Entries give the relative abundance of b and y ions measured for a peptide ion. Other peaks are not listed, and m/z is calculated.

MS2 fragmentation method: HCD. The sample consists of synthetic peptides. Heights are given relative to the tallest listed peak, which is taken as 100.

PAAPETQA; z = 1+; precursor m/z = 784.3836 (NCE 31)
	169.10|16.0 (b2)
	218.11|7.0 (y2)
	240.13|22.0 (b3)
	319.16|30.0 (y3)
	337.19|7.0 (b4)
	466.23|14.0 (b5)
	545.26|100.0 (y5)
	567.28|7.0 (b6)
	616.29|18.0 (y6)
	695.34|14.0 (b7)

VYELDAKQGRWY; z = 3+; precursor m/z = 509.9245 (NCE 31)
	182.08|100.0 (y1)
	263.14|18.0 (b2)
	368.16|3.0 (y2)
	392.18|4.0 (b3)
	419.22|12.0 (y6^2)
	454.74|32.0 (y7^2)
	512.25|20.0 (y8^2)
	568.80|41.0 (y9^2)
	581.28|30.0 (y4)
	633.32|86.0 (y10^2)
	709.34|48.0 (y5)
	714.85|94.0 (y11^2)
	837.44|19.0 (y6)
	908.47|15.0 (y7)
	1023.50|16.0 (y8)
	1136.58|6.0 (y9)

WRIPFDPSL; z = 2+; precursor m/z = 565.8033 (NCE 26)
	132.10|8.0 (y1)
	219.13|7.0 (y2)
	316.19|49.0 (y3)
	343.19|7.0 (b2)
	408.21|7.0 (b6^2)
	431.21|6.0 (y4)
	456.27|11.0 (b3)
	456.74|10.0 (b7^2)
	500.26|13.0 (b8^2)
	675.33|7.0 (y6)
	700.39|14.0 (b5)
	788.42|5.0 (y7)
	815.42|100.0 (b6)
	912.47|4.0 (b7)
	999.50|16.0 (b8)

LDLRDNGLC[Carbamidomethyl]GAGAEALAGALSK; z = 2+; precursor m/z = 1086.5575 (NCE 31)
	147.11|9.0 (y1)
	234.14|23.0 (y2)
	347.23|14.0 (y3)
	418.27|7.0 (y4)
	475.29|24.0 (y5)
	546.32|21.0 (y6)
	613.33|3.0 (b5)
	621.80|4.0 (b12^2)
	657.32|4.0 (b13^2)
	659.41|8.0 (y7)
	721.84|14.0 (b14^2)
	730.45|9.0 (y8)
	757.36|18.0 (b15^2)
	897.48|8.0 (b8)
	972.50|100.0 (y20^2)
	987.55|7.0 (y11)
	1057.51|7.0 (b9)
	1115.61|3.0 (y13)
	1185.57|8.0 (b11)
	1313.63|4.0 (b13)
	1442.67|15.0 (b14)
	1513.71|11.0 (b15)
	1626.79|10.0 (b16)
	1697.83|7.0 (b17)
	1825.89|7.0 (b19)

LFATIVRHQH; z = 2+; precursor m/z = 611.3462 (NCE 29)
	156.08|100.0 (y1)
	261.16|63.0 (b2)
	284.14|10.0 (y2)
	332.20|20.0 (b3)
	395.23|4.0 (y6^2)
	421.19|10.0 (y3)
	433.24|13.0 (b4)
	445.75|26.0 (y7^2)
	469.78|3.0 (b8^2)
	481.27|49.0 (y8^2)
	533.81|18.0 (b9^2)
	554.80|45.0 (y9^2)
	577.30|23.0 (y4)
	676.36|49.0 (y5)
	789.45|29.0 (y6)
	801.50|14.0 (b7)
	890.50|42.0 (y7)
	938.56|19.0 (b8)
	961.53|73.0 (y8)
	1066.62|50.0 (b9)
	1108.60|7.0 (y9)

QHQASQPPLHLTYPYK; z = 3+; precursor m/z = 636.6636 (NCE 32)
	147.11|48.0 (y1)
	266.12|30.0 (b2)
	310.18|18.0 (y2)
	340.66|2.0 (b6^2)
	389.19|1.0 (b7^2)
	394.18|9.0 (b3)
	407.23|56.0 (y3)
	461.25|21.0 (y7^2)
	465.22|3.0 (b4)
	552.25|13.0 (b5)
	562.78|2.0 (b10^2)
	566.31|11.0 (y9^2)
	570.29|12.0 (y4)
	614.84|100.0 (y10^2)
	619.33|5.0 (b11^2)
	669.85|8.0 (b12^2)
	671.34|17.0 (y5)
	680.31|9.0 (b6)
	722.39|6.0 (y12^2)
	751.38|3.0 (b13^2)
	757.90|12.0 (y13^2)
	784.42|21.0 (y6)
	821.93|8.0 (y14^2)
	921.48|19.0 (y7)
	1034.57|5.0 (y8)
	1131.62|17.0 (y9)
	1228.67|33.0 (y10)
	1443.76|2.0 (y12)

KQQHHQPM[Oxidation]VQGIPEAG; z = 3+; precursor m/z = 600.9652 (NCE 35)
	147.08|49.0 (y2)
	257.16|3.0 (b2)
	276.12|7.0 (y3)
	373.17|91.0 (y4)
	385.22|3.0 (b3)
	394.20|7.0 (b6^2)
	442.73|5.0 (b7^2)
	486.26|1.0 (y5)
	516.25|34.0 (b8^2)
	522.28|10.0 (b4)
	543.28|3.0 (y6)
	565.78|24.0 (b9^2)
	629.81|33.0 (b10^2)
	658.32|100.0 (b11^2)
	659.34|28.0 (b5)
	714.86|54.0 (b12^2)
	763.39|2.0 (b13^2)
	787.40|37.0 (b6)
	827.91|5.0 (b14^2)
	884.45|2.0 (b7)
	1014.49|1.0 (y10)
	1031.48|3.0 (b8)
	1130.55|3.0 (b9)

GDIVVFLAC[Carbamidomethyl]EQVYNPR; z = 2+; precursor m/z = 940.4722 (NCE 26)
	175.12|4.0 (y1)
	272.17|79.0 (y2)
	286.14|33.0 (b3)
	385.21|51.0 (b4)
	386.21|57.0 (y3)
	484.28|29.0 (b5)
	549.28|43.0 (y4)
	631.34|23.0 (b6)
	648.35|24.0 (y5)
	698.84|3.0 (y11^2)
	744.43|21.0 (b7)
	748.37|4.0 (y12^2)
	776.40|20.0 (y6)
	815.47|19.0 (b8)
	905.45|22.0 (y7)
	975.50|3.0 (b9)
	1065.48|73.0 (y8)
	1104.54|2.0 (b10)
	1136.52|100.0 (y9)
	1232.60|7.0 (b11)
	1249.60|50.0 (y10)
	1331.67|4.0 (b12)
	1396.67|57.0 (y11)
	1495.74|19.0 (y12)

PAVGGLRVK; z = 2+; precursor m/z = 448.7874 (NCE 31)
	147.11|3.0 (y1)
	169.10|84.0 (b2)
	246.18|1.0 (y2)
	268.17|14.0 (b3)
	315.21|2.0 (y6^2)
	325.19|2.0 (b4)
	326.20|3.0 (b7^2)
	364.74|8.0 (y7^2)
	400.26|7.0 (y8^2)
	402.28|2.0 (y3)
	515.37|2.0 (y4)
	572.39|13.0 (y5)
	629.41|91.0 (y6)
	651.39|1.0 (b7)
	728.48|100.0 (y7)
	799.51|66.0 (y8)

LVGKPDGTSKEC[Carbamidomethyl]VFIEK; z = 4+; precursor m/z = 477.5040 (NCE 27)
	147.11|5.0 (y1)
	213.16|10.0 (b2)
	276.16|4.0 (y2)
	389.24|3.0 (y3)
	398.21|1.0 (y6^2)
	503.91|22.0 (y13^3)
	536.31|4.0 (y4)
	546.61|5.0 (y14^3)
	565.62|75.0 (y15^3)
	570.29|2.0 (y9^2)
	598.64|81.0 (y16^3)
	635.38|1.0 (y5)
	649.33|9.0 (y11^2)
	686.35|2.0 (b13^2)
	706.84|5.0 (y12^2)
	755.37|100.0 (y13^2)
	759.88|2.0 (b14^2)
	795.41|2.0 (y6)
	847.92|3.0 (y15^2)
	924.45|3.0 (y7)

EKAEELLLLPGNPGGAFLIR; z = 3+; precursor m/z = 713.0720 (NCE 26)
	175.12|2.0 (y1)
	288.20|1.0 (y2)
	401.29|2.0 (y3)
	407.22|3.0 (b7^2)
	415.75|47.0 (y8^2)
	458.22|1.0 (b4)
	463.76|7.0 (b8^2)
	472.77|5.0 (y9^2)
	520.31|2.0 (b9^2)
	548.36|5.0 (y4)
	549.81|100.0 (y11^2)
	587.27|1.0 (b5)
	606.35|16.0 (y12^2)
	619.39|2.0 (y5)
	676.41|8.0 (y6)
	700.35|6.0 (b6)
	733.44|14.0 (y7)
	795.43|8.0 (b16^2)
	813.44|21.0 (b7)
	830.49|62.0 (y8)
	926.52|38.0 (b8)
	944.53|5.0 (y9)
	1001.55|9.0 (y10)
	1039.60|39.0 (b9)
	1098.61|50.0 (y11)
	1193.68|2.0 (b11)
	1211.69|2.0 (y12)
	1307.72|4.0 (b12)